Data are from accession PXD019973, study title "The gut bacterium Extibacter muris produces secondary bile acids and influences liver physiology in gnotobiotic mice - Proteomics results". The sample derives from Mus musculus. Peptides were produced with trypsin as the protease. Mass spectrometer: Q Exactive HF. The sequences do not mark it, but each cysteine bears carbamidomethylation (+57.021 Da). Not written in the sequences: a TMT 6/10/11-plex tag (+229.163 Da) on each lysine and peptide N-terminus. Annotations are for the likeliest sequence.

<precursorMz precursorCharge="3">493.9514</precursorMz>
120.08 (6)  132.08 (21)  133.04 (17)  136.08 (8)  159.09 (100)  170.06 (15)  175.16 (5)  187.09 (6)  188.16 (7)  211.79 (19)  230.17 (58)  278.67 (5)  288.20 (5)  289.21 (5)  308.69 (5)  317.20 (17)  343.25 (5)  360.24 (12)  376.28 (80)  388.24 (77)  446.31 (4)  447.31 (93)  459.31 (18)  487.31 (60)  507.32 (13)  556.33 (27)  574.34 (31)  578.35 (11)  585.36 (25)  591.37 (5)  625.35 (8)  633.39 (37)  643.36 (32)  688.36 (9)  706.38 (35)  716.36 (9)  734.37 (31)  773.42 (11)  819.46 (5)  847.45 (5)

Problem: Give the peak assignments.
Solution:
376.28  y1 +K
447.31  y2 +A
633.39  y3 +W
317.20  b1 +S
388.24  b2 +A
487.31  b3 +V
574.34  b4 +S
734.37  b5 +C
847.45  b6 +L
308.69  y3-NH3++
556.33  b4-H2O
716.36  b5-H2O
289.21  a1
360.24  a2
459.31  a3
706.38  a5
819.46  a6
133.04  immonium C(cam)
159.09  immonium W
230.17  whole tag

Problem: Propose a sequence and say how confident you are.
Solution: SAVSCLWAK, probability 99%

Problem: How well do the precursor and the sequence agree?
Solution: The mass error is +0.2 ppm, as the calculated m/z is 493.9513.

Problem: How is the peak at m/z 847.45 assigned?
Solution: The peak at m/z 847.45 is assigned to b6, which represents the first 6 residues (SAVSCL), charge 1+.

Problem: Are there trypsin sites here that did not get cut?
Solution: No missed sites.

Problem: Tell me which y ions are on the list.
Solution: y1, y2 and y3.